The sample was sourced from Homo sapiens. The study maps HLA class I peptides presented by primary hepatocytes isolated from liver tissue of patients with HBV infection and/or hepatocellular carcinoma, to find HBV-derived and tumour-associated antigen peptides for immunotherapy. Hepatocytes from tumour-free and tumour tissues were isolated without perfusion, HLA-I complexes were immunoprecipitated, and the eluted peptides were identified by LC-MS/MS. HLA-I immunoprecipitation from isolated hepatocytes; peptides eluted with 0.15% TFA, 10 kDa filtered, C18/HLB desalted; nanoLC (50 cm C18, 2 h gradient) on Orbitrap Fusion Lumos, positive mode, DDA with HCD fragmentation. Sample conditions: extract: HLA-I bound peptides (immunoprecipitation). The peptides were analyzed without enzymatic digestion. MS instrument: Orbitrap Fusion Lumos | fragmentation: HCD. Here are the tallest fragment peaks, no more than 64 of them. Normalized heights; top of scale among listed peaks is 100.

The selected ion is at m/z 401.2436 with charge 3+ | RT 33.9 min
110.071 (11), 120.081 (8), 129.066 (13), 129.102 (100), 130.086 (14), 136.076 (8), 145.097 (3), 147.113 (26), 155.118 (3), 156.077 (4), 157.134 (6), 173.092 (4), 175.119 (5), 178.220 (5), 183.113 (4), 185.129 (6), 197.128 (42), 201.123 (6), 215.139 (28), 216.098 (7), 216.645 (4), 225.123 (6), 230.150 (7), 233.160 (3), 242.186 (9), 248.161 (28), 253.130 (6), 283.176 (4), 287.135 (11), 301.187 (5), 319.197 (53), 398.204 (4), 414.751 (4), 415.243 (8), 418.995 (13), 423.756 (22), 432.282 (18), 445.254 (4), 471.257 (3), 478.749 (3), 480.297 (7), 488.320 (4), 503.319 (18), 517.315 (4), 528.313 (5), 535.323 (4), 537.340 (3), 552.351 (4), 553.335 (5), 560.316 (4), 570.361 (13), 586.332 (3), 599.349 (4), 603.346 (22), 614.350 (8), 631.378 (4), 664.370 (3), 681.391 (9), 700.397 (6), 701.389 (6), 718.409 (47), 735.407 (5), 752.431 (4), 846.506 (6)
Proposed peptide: EIIKSQAIATK
How sure: 99%
PTMs: none; Elemental formula: C53H96N14O17; Calculated monoisotopic mass: 1200.7078 Da; Explained intensity: 69%; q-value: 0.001; Protein: Apolipoprotein B-100 (APOB, P04114); Location: 4475-4485; Observed mass: 1200.709 Da; Residues whose order the peaks leave open: E1-I2
What each peak is:
129.102,y1-H2O
319.197,y3
718.409,y7
248.161,y2
215.139,a2
147.113,y1
423.756,y8++
432.282,y4
503.319,y5
130.086,y1-NH3
287.135,internal SQA
681.391,b6-H2O
242.186,internal IK
415.243,y8-NH3++
614.350,y6-NH3
480.297,y9++
230.150,y2-H2O
216.098,internal SQ
846.506,y8
157.134,internal AI-CO
700.397,y7-H2O
185.129,internal AI
701.389,y7-NH3
225.123,b2-H2O
553.335,b5-H2O
528.313,b10++
301.187,y3-H2O
752.431,b7-H2O
173.092,internal AT
631.378,y6
216.645,y4++
414.751,y8-H2O++
145.097,internal AT-CO